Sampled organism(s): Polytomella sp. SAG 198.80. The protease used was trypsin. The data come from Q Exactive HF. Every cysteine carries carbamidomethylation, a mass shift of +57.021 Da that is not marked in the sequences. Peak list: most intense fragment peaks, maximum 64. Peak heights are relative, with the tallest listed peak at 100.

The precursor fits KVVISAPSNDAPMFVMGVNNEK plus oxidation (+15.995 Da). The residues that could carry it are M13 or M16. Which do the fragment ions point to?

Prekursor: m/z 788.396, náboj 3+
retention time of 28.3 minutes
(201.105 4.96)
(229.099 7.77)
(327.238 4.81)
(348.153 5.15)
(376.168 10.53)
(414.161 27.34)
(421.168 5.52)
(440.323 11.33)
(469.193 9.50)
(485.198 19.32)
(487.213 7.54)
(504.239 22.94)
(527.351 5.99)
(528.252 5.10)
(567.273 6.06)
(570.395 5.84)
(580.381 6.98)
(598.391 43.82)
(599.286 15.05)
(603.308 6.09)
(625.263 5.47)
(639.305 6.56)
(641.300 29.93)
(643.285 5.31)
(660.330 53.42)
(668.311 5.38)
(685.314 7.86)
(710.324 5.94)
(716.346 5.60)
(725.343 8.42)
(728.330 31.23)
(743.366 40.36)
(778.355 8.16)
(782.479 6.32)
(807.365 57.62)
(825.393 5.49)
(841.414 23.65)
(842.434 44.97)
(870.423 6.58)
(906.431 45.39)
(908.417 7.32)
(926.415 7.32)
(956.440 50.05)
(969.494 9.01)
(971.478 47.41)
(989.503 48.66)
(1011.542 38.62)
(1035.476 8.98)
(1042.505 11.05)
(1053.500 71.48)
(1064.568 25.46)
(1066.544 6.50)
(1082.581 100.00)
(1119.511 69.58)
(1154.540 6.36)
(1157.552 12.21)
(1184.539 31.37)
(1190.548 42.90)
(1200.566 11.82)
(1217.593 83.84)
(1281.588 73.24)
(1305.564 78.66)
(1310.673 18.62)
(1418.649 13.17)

y7 at 807.365, y8 at 906.431 and y9 at 1053.500: consistent with M16, not with M13. The residue carrying it is M16: KVVISAPSNDAPMFVM(ox)GVNNEK.

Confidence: 99%
Annotation: 504.239 y4; 603.308 y5; 660.330 y6; 807.365 y7; 906.431 y8; 1053.500 y9; 1184.539 y10; 1281.588 y11; 641.300 y11++; 327.238 b3; 440.323 b4; 527.351 b5; 598.391 b6; 782.479 b8; 1011.542 b10; 1082.581 b11; 1310.673 b13; 487.213 y4-NH3; 743.366 y7-CH4SO; 842.434 y8-CH4SO; 989.503 y9-CH4SO; 1217.593 y11-CH4SO; 668.311 y12-NH3++; 580.381 b6-H2O; 1064.568 b11-H2O; 570.395 a6; 201.105 internal-PM-CO; 229.099 internal-PM; 376.168 internal-PMF; 414.161 internal-PSND; 485.198 internal-PSNDA